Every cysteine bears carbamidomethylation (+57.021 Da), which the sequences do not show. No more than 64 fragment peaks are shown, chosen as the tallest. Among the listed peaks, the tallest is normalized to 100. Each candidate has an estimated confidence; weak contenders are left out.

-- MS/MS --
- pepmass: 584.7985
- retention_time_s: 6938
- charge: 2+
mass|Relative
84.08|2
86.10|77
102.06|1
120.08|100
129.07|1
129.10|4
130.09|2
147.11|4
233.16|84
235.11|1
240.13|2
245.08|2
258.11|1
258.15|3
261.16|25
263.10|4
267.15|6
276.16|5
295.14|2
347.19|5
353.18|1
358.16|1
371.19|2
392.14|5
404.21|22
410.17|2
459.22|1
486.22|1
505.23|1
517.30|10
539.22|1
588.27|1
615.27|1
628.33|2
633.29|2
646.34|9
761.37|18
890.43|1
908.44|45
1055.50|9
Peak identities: y1 +K = 147.11 | y2 +E = 276.16 | y3 +A = 347.19 | y4 +G = 404.21 | y5 +I = 517.30 | y6 +E = 646.34 | y7 +D = 761.37 | y8 +F = 908.44 | y9 +F = 1055.50 | b2 +LF = 261.16 | y1-H2O = 129.10 | y1-NH3 = 130.09 | y2-H2O = 258.15 | y6-H2O = 628.33 | y8-H2O = 890.43 | a2 = 233.16 | internal GA = 129.07 | internal FD-CO = 235.11 | internal DE = 245.08 | internal GAE = 258.11 | internal FD = 263.10 | internal FF-CO = 267.15 | internal FF = 295.14 | internal DEI = 358.16 | internal EIGA = 371.19 | internal FDE = 392.14 | internal FFD = 410.17 | internal FDEI = 505.23 | internal FFDE = 539.22 | imm. K-NH3 = 84.08 | imm. L/I = 86.10 | imm. E = 102.06 | imm. F = 120.08
Rank 1: LFFDEIGAEK, almost certain
Modifications: none
Molecular formula: C55H81N11O17
Bonds covered: 9 of 9
Protein's organism: Leishmania tarentolae
Neutral mass: 1167.582 Da

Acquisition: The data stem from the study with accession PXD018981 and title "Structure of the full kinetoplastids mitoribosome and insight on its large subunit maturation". Species listed for the study: Leishmania tarentolae and Trypanosoma cruzi cruzi. The peptides come from proteins digested with trypsin. Spectra from Q Exactive.